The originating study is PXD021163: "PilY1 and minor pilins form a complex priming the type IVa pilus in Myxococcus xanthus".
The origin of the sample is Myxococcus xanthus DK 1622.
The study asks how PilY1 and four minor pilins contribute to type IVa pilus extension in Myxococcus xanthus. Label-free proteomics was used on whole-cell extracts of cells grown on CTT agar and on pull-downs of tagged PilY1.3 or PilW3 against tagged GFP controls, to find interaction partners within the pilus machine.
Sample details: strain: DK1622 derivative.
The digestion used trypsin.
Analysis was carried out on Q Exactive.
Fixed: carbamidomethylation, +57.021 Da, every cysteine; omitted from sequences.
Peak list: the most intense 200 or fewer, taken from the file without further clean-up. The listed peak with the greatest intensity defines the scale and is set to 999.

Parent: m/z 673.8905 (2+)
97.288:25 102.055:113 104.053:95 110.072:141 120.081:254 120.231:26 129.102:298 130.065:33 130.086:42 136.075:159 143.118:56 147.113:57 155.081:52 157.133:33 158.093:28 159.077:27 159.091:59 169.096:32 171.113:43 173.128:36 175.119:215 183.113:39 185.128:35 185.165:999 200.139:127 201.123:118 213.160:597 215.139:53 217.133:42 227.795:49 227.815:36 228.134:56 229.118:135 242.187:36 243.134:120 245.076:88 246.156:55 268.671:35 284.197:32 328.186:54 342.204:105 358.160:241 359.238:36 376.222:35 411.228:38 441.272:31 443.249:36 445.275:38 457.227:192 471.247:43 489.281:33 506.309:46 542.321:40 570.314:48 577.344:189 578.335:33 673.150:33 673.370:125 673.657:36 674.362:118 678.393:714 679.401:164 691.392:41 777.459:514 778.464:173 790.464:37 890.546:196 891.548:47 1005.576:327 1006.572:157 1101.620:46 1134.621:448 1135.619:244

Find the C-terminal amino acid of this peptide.
Residue: arginine (R).

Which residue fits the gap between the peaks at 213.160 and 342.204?
The residue matching the gap of 129.044 is glutamate (E), residue mass 129.043.

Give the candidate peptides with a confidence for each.
VLEDLVTAFLAR
Probability correct: 0.99

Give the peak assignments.
185.165 a2, 678.393 y6, 213.160 b2, 777.459 y7, 1134.621 y10, 1005.576 y9, 120.081 imm F, 1135.619 y10 M+1, 358.160 int LED, 175.119 y1, 890.546 y8, 457.227 b4, 577.344 y5, 778.464 y7 M+1, 679.401 y6 M+1, 1006.572 y9 M+1, 229.118 int DL, 243.134 int LE, 201.123 int VT, 102.055 imm E, 342.204 b3, 245.076 int ED, 246.156 y2, 328.186 int DLV, 215.139 int LE-CO, 570.314 b5, 891.548 y8 M+1, 506.309 y4, 1101.620 b10, 471.247 int LEDL, 542.321 a5, 183.113 int VT-H2O, 359.238 y3, 173.128 int VT-CO, 185.128 int LA, 157.133 int LA-CO, 489.281 y4-NH3, 158.093 y1-NH3

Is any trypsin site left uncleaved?
There are none.

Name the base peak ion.
m/z: 185.165 | Ion: a2 | Description: the first 2 residues (VL), charge 1+, minus CO

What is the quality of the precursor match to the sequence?
From the calculated m/z, 673.8876, an error of +4.4 ppm follows.